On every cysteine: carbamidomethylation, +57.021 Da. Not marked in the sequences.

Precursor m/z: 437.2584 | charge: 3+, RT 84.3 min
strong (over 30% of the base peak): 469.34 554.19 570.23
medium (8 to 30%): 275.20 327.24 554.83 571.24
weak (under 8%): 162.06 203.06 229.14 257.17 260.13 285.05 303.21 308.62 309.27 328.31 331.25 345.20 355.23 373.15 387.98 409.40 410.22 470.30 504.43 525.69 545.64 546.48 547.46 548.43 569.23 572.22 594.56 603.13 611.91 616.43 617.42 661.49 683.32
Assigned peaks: 548.43 [y4], 661.49 [y5 +I], 331.25 [y5²⁺], 387.98 [y6²⁺ +I], 469.34 [y7²⁺ +Y], 554.19 [y9²⁺ +GI], 611.91 [y10²⁺ +D], 203.06 [b2 +SD], 260.13 [b3 +G], 373.15 [b4 +I], 355.23 [b4-H2O]
Matches: {"SDGIYIINLK[Label:13C(6)15N(2)]R[Label:13C(6)15N(4)]": 0.99}
PTMs: a heavy SILAC label on K10 and a heavy SILAC label on R11; Precursor mass error: +1.0 ppm; Cleavages seen: 7 of 10; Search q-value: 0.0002; Order taken from the database: N8-R11

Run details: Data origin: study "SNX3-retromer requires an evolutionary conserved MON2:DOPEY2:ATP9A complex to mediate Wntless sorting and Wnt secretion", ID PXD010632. The sample was obtained from Homo sapiens. Sample conditions: strain: RPE-1; material: cell lysate; extract: GFP nanotrap immunoprecipitation; silac channels: GFP (light), GFP-SNX3 (medium), GFP-SNX12 (heavy). Proteolysis: trypsin. The instrument in this experiment was LTQ Orbitrap Velos; ions were fragmented by CID. Fragment m/z values are accurate only to about 0.5.